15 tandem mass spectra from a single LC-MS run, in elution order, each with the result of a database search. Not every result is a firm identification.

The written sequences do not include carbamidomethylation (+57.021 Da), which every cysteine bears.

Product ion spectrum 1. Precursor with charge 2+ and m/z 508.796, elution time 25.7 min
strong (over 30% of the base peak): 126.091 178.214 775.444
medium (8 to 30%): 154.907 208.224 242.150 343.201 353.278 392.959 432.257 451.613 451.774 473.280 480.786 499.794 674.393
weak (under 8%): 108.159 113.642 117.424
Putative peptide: LQTRK[+114.0429]EK 0.45; else LQTRKEK[+114.0429] 0.30
Localization is not certain.
Peaks accounted for for the leading candidate:
674.39,y4
775.44,y5 +T
242.15,b2 +LQ
343.20,b3 +T
499.79,parent-H2O^2+

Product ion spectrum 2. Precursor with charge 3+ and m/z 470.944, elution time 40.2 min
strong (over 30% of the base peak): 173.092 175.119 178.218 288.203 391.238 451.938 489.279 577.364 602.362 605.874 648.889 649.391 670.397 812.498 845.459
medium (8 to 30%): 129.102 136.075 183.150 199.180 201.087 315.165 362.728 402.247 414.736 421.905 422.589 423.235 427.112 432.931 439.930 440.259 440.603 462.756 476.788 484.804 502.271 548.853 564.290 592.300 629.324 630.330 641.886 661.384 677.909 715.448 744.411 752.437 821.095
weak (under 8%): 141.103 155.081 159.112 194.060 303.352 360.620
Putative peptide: AEK[+114.0429]RPILSVQR 0.99
Mods: a diglycine remnant of ubiquitin on K3 | Matched intensity: 37% | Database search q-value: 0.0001 | Organism: Homo sapiens
Peaks accounted for:
175.12,y1 +R
402.25,y3 +VQ
489.28,y4 +S
602.36,y5 +L
715.45,y6 +I
812.50,y7 +P
484.80,y8^2+ +R
605.87,y9^2+ +K[+114.0429]
670.40,y10^2+ +E
201.09,b2 +AE
661.38,y10-H2O^2+
173.09,a2
315.17,int. SVQ

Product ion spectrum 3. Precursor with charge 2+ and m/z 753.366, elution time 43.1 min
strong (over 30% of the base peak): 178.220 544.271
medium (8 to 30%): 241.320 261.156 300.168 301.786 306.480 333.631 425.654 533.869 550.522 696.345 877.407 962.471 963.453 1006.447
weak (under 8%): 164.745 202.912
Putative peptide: K[+114.0429]GTVEGFEPADNK 0.90
Mods: a diglycine remnant of ubiquitin on K1 | Matched intensity: 35% | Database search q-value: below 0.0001 | Organism: Homo sapiens
Peaks accounted for:
261.16,y2 +NK
544.27,y5 +PAD
877.41,y8 +GFE
1006.45,y9 +E
300.17,b2 +K[+114.0429]G
962.47,b8

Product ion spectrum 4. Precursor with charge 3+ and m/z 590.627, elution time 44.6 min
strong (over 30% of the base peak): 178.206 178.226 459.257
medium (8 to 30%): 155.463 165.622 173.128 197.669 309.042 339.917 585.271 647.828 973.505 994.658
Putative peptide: SSTTVSSFANSK[+114.0429]PGSAK 0.60
Peaks accounted for:
459.26,y5
973.51,y9
647.83,y12^2+ +SSF

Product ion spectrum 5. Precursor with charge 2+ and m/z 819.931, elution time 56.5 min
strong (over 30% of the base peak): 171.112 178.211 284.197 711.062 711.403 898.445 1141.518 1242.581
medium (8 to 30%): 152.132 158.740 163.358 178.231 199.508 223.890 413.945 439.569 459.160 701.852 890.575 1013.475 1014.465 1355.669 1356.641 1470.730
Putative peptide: AVLLTQDTK[+114.0429]CFTK 0.65; else AVLLTQDTKCFTK[+114.0429] 0.35
Localization is not certain.
Organism: Homo sapiens
Peaks accounted for for the leading candidate:
898.45,y6
1013.48,y7 +D
1141.52,y8 +Q
1242.58,y9 +T
1355.67,y10 +L
171.11,b2 +AV
284.20,b3 +L

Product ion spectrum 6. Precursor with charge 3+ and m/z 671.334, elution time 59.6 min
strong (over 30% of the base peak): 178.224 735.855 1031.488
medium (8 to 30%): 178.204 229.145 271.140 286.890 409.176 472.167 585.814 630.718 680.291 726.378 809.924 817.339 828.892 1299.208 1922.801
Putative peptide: LK[+114.0429]GEPGWVTIHGMAGCGK 0.90
Mods: a diglycine remnant of ubiquitin on K2 | Matched intensity: 37% | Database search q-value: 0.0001 | Organism: Homo sapiens
Peaks accounted for:
680.29,y7
817.34,y8 +H
409.18,y8^2+
1031.49,y10 +TI
735.86,y14^2+
828.89,y16^2+ +GE

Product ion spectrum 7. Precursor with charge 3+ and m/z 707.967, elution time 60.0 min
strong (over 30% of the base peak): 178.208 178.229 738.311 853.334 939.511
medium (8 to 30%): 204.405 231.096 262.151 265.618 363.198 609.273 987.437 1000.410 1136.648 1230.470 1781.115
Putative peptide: KEDMFK[+114.0429]DNFDEMDTSR 0.50; else K[+114.0429]EDMFKDNFDEMDTSR 0.40
Localization is not certain.
Organism: Homo sapiens
Peaks accounted for for the leading candidate:
262.15,y2 +SR
363.20,y3 +T
609.27,y5 +MD
738.31,y6 +E
853.33,y7 +D
1000.41,y8 +F

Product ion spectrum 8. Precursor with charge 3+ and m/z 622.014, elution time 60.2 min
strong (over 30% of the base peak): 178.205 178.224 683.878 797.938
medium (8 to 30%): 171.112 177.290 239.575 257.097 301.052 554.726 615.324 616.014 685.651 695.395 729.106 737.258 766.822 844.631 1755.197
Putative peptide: LGVDISATK[+114.0429]AVHISNPK 0.85
Mods: a diglycine remnant of ubiquitin on K9 | Matched intensity: 32% | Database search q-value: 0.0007 | Organism: Homo sapiens
Peaks accounted for:
695.40,y6
683.88,y12^2+
797.94,y14^2+ +DI
171.11,b2 +LG
616.01,parent-H2O^3+

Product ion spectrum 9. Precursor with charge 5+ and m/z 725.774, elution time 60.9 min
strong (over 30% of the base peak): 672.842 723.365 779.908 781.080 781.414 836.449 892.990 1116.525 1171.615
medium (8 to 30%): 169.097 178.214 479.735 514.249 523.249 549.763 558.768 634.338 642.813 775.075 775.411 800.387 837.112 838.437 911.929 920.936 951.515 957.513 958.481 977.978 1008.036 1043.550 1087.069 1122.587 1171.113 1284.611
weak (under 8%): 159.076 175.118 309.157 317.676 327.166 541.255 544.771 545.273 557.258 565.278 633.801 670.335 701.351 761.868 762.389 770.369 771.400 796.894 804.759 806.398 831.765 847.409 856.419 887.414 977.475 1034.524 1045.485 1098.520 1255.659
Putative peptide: GDK[+114.0429]ADKASASAPAPASATEILLTPAREEQPPQHR 0.50; else GDKADK[+114.0429]ASASAPAPASATEILLTPAREEQPPQHR 0.50
Localization is not certain.
Organism: Homo sapiens
Peaks accounted for for the leading candidate:
175.12,y1 +R
634.34,y5
317.68,y5^2+
672.84,y11^2+
723.37,y12^2+ +T
779.91,y13^2+ +L
836.45,y14^2+ +L
892.99,y15^2+ +I
957.51,y16^2+ +E
1008.04,y17^2+ +T
1043.55,y18^2+ +A
1087.07,y19^2+ +S
1122.59,y20^2+ +A
1171.11,y21^2+ +P
781.08,y21^3+
804.76,y22^3+ +A
837.11,y23^3+ +P
800.39,b7
887.41,b8 +S
479.74,b9^2+ +A
1045.49,b10 +S
523.25,b10^2+
1116.53,b11 +A
558.77,b11^2+
1284.61,b13 +PA
642.81,b13^2+
770.37,b16^2+ +PAS
856.42,b18^2+ +AT
920.94,b19^2+ +E
977.48,b20^2+ +I
309.16,y5-NH3^2+
771.40,y13-NH3^2+
514.25,b10-H2O^2+
1098.52,b11-H2O
549.76,b11-H2O^2+
633.80,b13-H2O^2+
761.87,b16-NH3^2+
796.89,b17-H2O^2+
847.41,b18-H2O^2+
911.93,b19-H2O^2+
159.08,int. AS
169.10,int. AP
327.17,int. ASAP
557.26,int. PASATE
781.41,y21^3+ M+1
977.98,b20^2+ M+1
1171.62,y21^2+ M+1

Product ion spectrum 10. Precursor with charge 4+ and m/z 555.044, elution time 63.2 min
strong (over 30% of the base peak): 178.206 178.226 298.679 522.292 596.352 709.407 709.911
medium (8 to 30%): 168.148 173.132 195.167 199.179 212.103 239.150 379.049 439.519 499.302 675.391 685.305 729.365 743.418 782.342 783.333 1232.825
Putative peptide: QK[+114.0429]ENADPRPPVQFPNLPR 0.60
Peaks accounted for:
499.30,y4
596.35,y5 +P
298.68,y5^2+
743.42,y6 +F
709.41,y12^2+
782.34,b6-H2O
783.33,b6-NH3
729.37,b12-NH3^2+
212.10,int. PN
675.39,int. PRPPVQ
709.91,y12^2+ M+1

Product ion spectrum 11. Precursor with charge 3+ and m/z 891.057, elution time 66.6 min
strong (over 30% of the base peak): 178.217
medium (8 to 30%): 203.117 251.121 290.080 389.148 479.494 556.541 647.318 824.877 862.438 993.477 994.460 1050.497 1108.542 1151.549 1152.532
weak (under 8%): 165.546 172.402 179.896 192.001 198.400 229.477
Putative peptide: FMCEVQVEGYNYTGMGNSTNK[+114.0429]K 0.55
Peaks accounted for:
862.44,y7
993.48,y8 +M
1050.50,y9 +G
1151.55,y10 +T
824.88,y14^2+
251.12,a2
389.15,int. CEV

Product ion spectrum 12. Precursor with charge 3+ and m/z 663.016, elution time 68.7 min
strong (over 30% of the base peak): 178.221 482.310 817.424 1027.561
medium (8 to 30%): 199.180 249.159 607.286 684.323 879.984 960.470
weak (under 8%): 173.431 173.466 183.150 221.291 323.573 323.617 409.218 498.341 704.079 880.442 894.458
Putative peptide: YISPDAAK[+114.0429]PIPITEAMR 0.60
Peaks accounted for:
607.29,y5
817.42,y7 +PI
409.22,y7^2+
1027.56,y9 +PI
960.47,b8
249.16,a2

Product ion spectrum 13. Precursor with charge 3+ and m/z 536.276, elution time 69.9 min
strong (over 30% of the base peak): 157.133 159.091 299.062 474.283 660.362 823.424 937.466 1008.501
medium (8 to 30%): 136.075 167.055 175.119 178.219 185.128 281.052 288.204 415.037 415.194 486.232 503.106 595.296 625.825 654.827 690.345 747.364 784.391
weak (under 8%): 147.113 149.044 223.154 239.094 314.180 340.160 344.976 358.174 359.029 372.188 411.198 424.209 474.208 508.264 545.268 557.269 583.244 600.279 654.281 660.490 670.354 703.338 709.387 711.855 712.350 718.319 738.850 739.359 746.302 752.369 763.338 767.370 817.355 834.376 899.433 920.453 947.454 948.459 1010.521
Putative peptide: LAGDK[+114.0429]ANYWWLR 0.99
Mods: a diglycine remnant of ubiquitin on K5 | Matched intensity: 65% | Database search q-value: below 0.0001 | Organism: Homo sapiens
Peaks accounted for:
175.12,y1 +R
288.20,y2 +L
474.28,y3 +W
660.36,y4 +W
823.42,y5 +Y
937.47,y6 +N
1008.50,y7 +A
625.83,y8^2+ +K[+114.0429]
711.86,y10^2+ +GD
747.36,y11^2+ +A
185.13,b2 +LA
670.35,b6
784.39,b7 +N
947.45,b8 +Y
920.45,y6-NH3
703.34,y10-NH3^2+
738.85,y11-NH3^2+
767.37,b7-NH3
157.13,a2
314.18,int. K[+114.0429]A
358.17,int. DK[+114.0429]
415.19,int. GDK[+114.0429]
486.23,int. AGDK[+114.0429]
136.08,Imm-Y
159.09,Imm-W
712.35,y10^2+ M+1
948.46,b8 M+1

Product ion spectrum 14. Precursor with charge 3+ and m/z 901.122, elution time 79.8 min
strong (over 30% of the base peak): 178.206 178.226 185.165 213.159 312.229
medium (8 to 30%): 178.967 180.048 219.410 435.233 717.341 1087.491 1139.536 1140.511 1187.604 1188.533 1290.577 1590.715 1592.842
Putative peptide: IVVLGDGASGK[+114.0429]TSLTTCFAQETFGK 0.60
Peaks accounted for:
1087.49,y9
1188.53,y10 +T
1590.72,y14
213.16,b2 +IV
312.23,b3 +V
185.17,a2

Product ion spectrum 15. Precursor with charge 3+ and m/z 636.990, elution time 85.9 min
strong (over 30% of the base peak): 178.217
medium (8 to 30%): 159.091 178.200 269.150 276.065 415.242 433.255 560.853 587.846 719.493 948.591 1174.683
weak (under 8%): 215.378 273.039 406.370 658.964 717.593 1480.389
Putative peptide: DCMLTNPELLK[+114.0429]VFSK 0.40; else DCMLTNPELLKVFSK[+114.0429] 0.20
Localization is not certain.
Peaks accounted for for the leading candidate:
948.59,y7
1174.68,y9 +PE
587.85,y9^2+
276.07,b2 +DC

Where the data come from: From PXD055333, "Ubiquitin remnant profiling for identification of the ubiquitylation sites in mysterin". This one is from Homo sapiens. Experimental condition: strain: HEK293T; material: cells; extract: K-ε-GG ubiquitin remnant peptide enrichment. Enzyme: trypsin. Spectra were recorded on Orbitrap Fusion Lumos using HCD fragmentation.